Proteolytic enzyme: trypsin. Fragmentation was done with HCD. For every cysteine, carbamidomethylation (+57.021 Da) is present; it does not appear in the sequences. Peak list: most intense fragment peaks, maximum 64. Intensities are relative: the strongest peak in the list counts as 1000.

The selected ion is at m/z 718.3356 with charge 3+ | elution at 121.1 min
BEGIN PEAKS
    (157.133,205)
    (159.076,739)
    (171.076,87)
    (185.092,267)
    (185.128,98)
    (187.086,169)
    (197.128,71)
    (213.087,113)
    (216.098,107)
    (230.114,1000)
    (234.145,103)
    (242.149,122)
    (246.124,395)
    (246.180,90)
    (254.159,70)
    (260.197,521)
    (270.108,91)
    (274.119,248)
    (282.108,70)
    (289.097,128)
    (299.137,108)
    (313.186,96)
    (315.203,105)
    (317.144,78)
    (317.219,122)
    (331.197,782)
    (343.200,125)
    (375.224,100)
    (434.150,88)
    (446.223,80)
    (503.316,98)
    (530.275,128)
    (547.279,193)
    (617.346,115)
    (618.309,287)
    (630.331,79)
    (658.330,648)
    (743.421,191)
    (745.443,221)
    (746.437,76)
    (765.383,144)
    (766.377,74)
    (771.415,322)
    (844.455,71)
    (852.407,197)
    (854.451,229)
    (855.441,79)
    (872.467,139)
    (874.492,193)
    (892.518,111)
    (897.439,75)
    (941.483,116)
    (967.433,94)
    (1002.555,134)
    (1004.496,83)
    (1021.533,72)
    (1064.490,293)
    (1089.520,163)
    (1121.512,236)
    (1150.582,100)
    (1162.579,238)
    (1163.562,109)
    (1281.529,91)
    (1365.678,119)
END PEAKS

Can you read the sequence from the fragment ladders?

Precursor record: m/z 718.3356 | charge 3+ | neutral mass 2151.985 Da.

y series, read from the C-terminus, beginning at water plus a proton (19.018):
y2 234.145: +215.127 = possibly K + S
y3 331.197: +97.052 = P
y4 446.223: +115.026 = D
y5 547.279: +101.056 = T
y6 618.309: +71.030 = A
y7 765.383: +147.074 = F
y8 852.407: +87.024 = S
y9 967.433: +115.026 = D
y10 1064.490: +97.057 = P
y11 1121.512: +57.022 = G
y12 1281.529: +160.017 = C(+57.02)
Whole peptide (MH+) minus the last y ion: 871.46 = a stretch of undetermined residues

Series: b; read from: N-terminus; start: a proton (1.007):
b2 254.159: +253.152 = possibly P + R
b4 530.275: +276.116 = possibly E + F
b5 658.330: +128.055 = Q
b6 771.415: +113.085 = L/I
b7 872.467: +101.052 = T
b9 1089.520: +217.053 = possibly C(+57.02) + G

From these steps alone: [253.152 Da][276.116 Da]QLTCGPDSFATDP[215.127 Da]. Mass does not tell L from I, so L stands for either.

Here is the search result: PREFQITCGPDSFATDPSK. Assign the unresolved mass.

PR weighs 253.154, for the gap of 253.152.
EF weighs 276.111, for the gap of 276.116.
SK weighs 215.127, for the gap of 215.127.
Peptide mass: 2151.990 Da (calculated).

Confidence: 99%
Interpreted peaks: 331.197 -> y3 | 658.330 -> b5 | 771.415 -> b6 | 1064.490 -> y10 | 618.309 -> y6 | 1121.512 -> y11 | 854.451 -> b7-H2O | 852.407 -> y8 | 547.279 -> y5 | 743.421 -> a6 | 1089.520 -> b9 | 765.383 -> y7 | 872.467 -> b7 | 530.275 -> b4 | 343.200 -> QIT internal | 234.145 -> y2 | 313.186 -> y3-H2O | 967.433 -> y9 | 1281.529 -> y12 | 270.108 -> GPD internal | 446.223 -> y4 | 855.441 -> b7-NH3 | 254.159 -> b2